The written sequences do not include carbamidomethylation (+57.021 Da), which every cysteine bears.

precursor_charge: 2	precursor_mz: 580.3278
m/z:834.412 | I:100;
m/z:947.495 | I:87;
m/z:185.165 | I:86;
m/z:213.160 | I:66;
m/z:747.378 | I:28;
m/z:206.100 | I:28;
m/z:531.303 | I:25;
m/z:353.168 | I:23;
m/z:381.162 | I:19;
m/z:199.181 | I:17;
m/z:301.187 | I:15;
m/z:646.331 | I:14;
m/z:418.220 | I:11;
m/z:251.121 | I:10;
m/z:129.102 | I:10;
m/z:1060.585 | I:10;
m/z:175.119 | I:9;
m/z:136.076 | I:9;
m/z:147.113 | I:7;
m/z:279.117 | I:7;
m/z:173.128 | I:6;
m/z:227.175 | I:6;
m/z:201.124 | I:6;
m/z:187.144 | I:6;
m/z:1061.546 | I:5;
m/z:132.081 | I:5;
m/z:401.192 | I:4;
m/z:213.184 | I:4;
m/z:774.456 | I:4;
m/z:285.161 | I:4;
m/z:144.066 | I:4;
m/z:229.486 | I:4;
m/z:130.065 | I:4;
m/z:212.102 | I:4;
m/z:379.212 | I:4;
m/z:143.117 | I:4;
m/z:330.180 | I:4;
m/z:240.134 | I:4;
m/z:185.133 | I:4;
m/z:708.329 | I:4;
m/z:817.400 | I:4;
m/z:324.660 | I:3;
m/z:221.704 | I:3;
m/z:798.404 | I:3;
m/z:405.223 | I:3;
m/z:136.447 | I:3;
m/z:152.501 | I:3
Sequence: VLISTDIWGR
Confidence: near certain, 99%
Other candidates: nothing close
Formula: C53H86N14O15 | Precursor mass error: +1.2 ppm | Measured neutral mass: 1158.641 Da | Order taken from the database: W8-G9
Ion assignments:
m/z:834.412 | I:100 | id:y7;
m/z:947.495 | I:87 | id:y8;
m/z:185.165 | I:86 | id:a2;
m/z:213.160 | I:66 | id:b2;
m/z:747.378 | I:28 | id:y6;
m/z:206.100 | I:28 | id:n/a;
m/z:531.303 | I:25 | id:y4;
m/z:353.168 | I:23 | id:n/a;
m/z:381.162 | I:19 | id:n/a;
m/z:199.181 | I:17 | id:int(LI-CO);
m/z:301.187 | I:15 | id:n/a;
m/z:646.331 | I:14 | id:y5;
m/z:418.220 | I:11 | id:y3;
m/z:251.121 | I:10 | id:n/a;
m/z:129.102 | I:10 | id:n/a;
m/z:1060.585 | I:10 | id:y9;
m/z:175.119 | I:9 | id:y1;
m/z:136.076 | I:9 | id:n/a;
m/z:147.113 | I:7 | id:n/a;
m/z:279.117 | I:7 | id:n/a;
m/z:173.128 | I:6 | id:int(IS-CO);
m/z:227.175 | I:6 | id:int(LI);
m/z:201.124 | I:6 | id:int(IS);
m/z:187.144 | I:6 | id:n/a;
m/z:1061.546 | I:5 | id:n/a;
m/z:132.081 | I:5 | id:n/a;
m/z:401.192 | I:4 | id:y3-NH3;
m/z:213.184 | I:4 | id:n/a;
m/z:774.456 | I:4 | id:n/a;
m/z:285.161 | I:4 | id:n/a;
m/z:144.066 | I:4 | id:n/a;
m/z:229.486 | I:4 | id:n/a;
m/z:130.065 | I:4 | id:n/a;
m/z:212.102 | I:4 | id:n/a;
m/z:379.212 | I:4 | id:n/a;
m/z:143.117 | I:4 | id:n/a;
m/z:330.180 | I:4 | id:n/a;
m/z:240.134 | I:4 | id:n/a;
m/z:185.133 | I:4 | id:n/a;
m/z:708.329 | I:4 | id:n/a;
m/z:817.400 | I:4 | id:n/a;
m/z:324.660 | I:3 | id:n/a;
m/z:221.704 | I:3 | id:n/a;
m/z:798.404 | I:3 | id:n/a;
m/z:405.223 | I:3 | id:n/a;
m/z:136.447 | I:3 | id:n/a;
m/z:152.501 | I:3 | id:n/a

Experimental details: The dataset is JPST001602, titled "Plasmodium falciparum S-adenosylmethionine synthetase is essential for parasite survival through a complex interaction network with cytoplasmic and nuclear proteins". Conditions of this sample: organism: Plasmodium falciparum; strain: NF54; extract: streptavidin pull-down of biotinylated proteins; method: nanoLC-MS/MS Orbitrap Exploris 480 DDA positive mode. Peptides were generated by digestion with trypsin. Tandem mass spectra were obtained by HCD.